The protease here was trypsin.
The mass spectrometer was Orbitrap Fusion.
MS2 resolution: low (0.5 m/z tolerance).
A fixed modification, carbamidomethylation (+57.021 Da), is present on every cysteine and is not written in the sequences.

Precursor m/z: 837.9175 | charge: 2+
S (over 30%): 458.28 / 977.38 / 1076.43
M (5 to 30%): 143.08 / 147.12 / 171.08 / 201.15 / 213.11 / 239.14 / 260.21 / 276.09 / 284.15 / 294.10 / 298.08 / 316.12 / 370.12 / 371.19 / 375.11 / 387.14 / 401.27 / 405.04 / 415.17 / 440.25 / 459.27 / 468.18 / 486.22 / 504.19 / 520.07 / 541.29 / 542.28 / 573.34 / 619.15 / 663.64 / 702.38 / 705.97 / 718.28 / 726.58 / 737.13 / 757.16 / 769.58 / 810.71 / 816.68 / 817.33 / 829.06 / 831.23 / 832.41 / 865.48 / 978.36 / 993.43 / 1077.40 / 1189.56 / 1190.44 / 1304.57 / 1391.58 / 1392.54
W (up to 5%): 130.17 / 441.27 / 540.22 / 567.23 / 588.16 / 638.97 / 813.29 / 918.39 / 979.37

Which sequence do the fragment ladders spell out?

Precursor neutral mass is 1673.820 Da (m/z 837.9175, charge state 2+).

y series from the C-terminal end, starting value H2O + H+ (19.018):
y1 147.12: +128.10 = K/Q
y2 260.21: +113.09 = L/I
y4 458.28: +198.07 = a gap that fits P + T, or V + V (order open)
y5 573.34: +115.06 = D
y6 702.38: +129.04 = E
y7 817.33: +114.95 = D
y8 977.38: +160.05 = C(+57.02)
y9 1076.43: +99.05 = V
y10 1189.56: +113.13 = L/I
y11 1304.57: +115.01 = D
y12 1391.58: +87.01 = S
From the last y ion to the intact peptide (MH+): 283.25 = a gap that fits P + W (order open)

b ladder, read from the N-terminal end, beginning with a proton (1.007):
b2 171.08: +170.07 = a gap that fits A + V, or G + L/I (order open)
b3 284.15: +113.07 = L/I
b4 371.19: +87.04 = S
b5 486.22: +115.03 = D

What the steps support is <170.07>LSDLVCDED<198.07>L(K/Q); they leave the rest open. L stands for leucine or isoleucine, which have the same mass.

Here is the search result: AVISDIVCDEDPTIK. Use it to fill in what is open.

170.07 = AV (calculated 170.106)
198.07 = PT (calculated 198.100)
Total: 1673.818 Da calculated, 1673.820 Da from the precursor.

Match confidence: confident, 99%
Assignments: y1-NH3 = 130.17, a2 = 143.08, y1 = 147.12, b2 = 171.08, y2 = 260.21, b3 = 284.15, b4 = 371.19, y4-H2O = 440.25, y4 = 458.28, y4 iso1 = 459.27, b5-H2O = 468.18, b5 = 486.22, y5 = 573.34, y6 = 702.38, y7 = 817.33, precursor-H2O++ = 829.06, y8 = 977.38, y8 iso1 = 978.36, y9 = 1076.43, y9 iso1 = 1077.40, y10 = 1189.56, y10 iso1 = 1190.44, y11 = 1304.57, y12 = 1391.58, y12 iso1 = 1392.54